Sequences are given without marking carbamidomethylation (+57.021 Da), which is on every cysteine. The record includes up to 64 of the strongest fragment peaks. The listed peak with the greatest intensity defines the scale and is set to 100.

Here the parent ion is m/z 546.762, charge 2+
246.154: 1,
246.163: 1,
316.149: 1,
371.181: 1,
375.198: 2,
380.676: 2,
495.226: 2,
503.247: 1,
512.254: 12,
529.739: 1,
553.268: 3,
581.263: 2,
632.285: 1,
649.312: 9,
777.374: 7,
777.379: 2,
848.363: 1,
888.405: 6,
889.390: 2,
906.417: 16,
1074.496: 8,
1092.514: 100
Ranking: {"SVEQHHEAR": "99%"}
Modified residues: none; Cleavages seen: 7 of 8; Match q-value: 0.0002; Protein: Rubrerythrin (Amuc_2072, B2UPB0); Residues: 126-134; Termini: one end was not made by the enzyme; Residues whose order the peaks leave open: A8-R9
Fragment matches: {"y2": 246.154, "b3": 316.149, "y3": 375.198, "y6-NH3^2": 380.676, "y4-NH3": 495.226, "y8^2": 503.247, "y4": 512.254, "a5": 553.268, "b5": 581.263, "y5-NH3": 632.285, "y5": 649.312, "y6": 777.374, "y7-H2O": 888.405, "y7-NH3": 889.390, "y7": 906.417, "prec": 1092.514}

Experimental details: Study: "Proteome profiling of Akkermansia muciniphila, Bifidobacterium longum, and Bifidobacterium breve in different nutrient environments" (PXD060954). This sample is of Akkermansia muciniphila ATCC BAA-835 origin. The study asks how glycans shape growth and protein expression of Akkermansia muciniphila, Bifidobacterium breve and Bifidobacterium longum in monoculture and pairwise co-culture. Cultures were grown anaerobically for 24 h in BHI base medium alone or with glucose + N-acetylglucosamine, mucin or arabinoxylan, with three biological replicates each, and analysed by label-free proteomics. Experimental condition: strain: ATCC BAA-835; treatment: monoculture; medium: BHI base medium; material: cell pellet; time: 24 h. Digested with trypsin. Analysis was carried out on timsTOF Pro.